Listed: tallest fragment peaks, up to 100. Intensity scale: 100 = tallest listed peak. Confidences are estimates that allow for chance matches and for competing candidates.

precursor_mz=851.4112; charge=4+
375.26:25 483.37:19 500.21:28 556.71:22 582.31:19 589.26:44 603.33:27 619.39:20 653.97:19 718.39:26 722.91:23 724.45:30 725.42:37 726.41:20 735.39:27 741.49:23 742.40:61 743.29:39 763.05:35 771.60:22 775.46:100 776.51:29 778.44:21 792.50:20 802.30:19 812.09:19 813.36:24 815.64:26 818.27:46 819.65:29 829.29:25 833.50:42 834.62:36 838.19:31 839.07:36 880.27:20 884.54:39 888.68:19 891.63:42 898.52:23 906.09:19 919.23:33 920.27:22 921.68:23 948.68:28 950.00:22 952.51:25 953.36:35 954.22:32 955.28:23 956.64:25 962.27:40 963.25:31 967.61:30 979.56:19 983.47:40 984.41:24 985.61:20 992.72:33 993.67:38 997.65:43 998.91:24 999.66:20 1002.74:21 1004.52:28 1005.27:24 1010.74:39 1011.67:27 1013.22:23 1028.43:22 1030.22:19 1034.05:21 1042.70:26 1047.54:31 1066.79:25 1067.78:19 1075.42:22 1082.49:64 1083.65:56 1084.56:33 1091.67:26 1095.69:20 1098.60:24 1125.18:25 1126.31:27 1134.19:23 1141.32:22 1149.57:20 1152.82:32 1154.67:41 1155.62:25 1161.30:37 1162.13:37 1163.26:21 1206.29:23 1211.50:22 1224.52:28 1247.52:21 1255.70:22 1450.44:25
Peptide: NAQGELEIQVGDEVDVALDAVE(me)DGFGETLLSR
ID confidence: 15%
Next best: NAQGEIEIQVGDEVDVALDAVE(me)DGFGETLLSR [15%]
Precursor neutral mass: 3401.616 Da
Peaks accounted for under the best match: y7 775.46, b10 1082.49, b7 742.40, y5 589.26, b9 983.47, y19(2+) 1010.74, b17(2+) 884.54, y22(2+) 1161.30, y7 isotope 776.51, b5 500.21, y6 718.39, y3 375.26, b9 isotope 984.41, b20(2+) 1034.05, y9 979.56

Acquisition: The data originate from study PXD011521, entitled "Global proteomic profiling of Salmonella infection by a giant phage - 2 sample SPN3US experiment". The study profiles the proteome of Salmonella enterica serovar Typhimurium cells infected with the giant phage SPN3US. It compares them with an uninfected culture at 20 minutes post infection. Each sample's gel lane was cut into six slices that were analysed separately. enzyme=trypsin. Tandem mass spectra were obtained on LTQ Orbitrap Velos. Low-resolution MS/MS; allow 0.5 m/z on fragment masses.